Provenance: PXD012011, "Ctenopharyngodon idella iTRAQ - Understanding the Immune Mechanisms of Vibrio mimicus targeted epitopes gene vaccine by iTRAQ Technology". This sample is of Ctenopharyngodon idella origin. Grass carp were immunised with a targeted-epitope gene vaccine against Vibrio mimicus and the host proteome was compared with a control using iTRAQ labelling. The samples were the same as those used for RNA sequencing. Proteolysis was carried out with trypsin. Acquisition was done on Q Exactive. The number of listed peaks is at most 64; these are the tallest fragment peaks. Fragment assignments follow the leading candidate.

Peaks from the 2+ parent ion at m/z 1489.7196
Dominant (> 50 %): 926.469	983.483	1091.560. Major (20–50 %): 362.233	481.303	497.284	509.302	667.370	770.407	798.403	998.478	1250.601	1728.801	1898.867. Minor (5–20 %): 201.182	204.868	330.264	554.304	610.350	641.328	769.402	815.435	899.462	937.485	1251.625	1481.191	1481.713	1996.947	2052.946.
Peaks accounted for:
b1: 362.233
a2: 481.303
y5: 497.284
b2: 509.302
y6: 554.304
b3: 610.350
y7: 641.328
b4: 667.370
y9: 769.402
b5: 798.403
b6: 926.469
y11: 937.485
b7: 983.483
y23 2+: 998.478
y13: 1091.560
b10: 1250.601
prec-NH3 2+: 1481.191
y20: 1728.801
y22: 1898.867
y24: 2052.946
Call: [+304.2054]-GFTGMQGPP[+15.9949]GPP[+15.9949]GPSGEPGPAGASGPAGPR (prob. 0.60)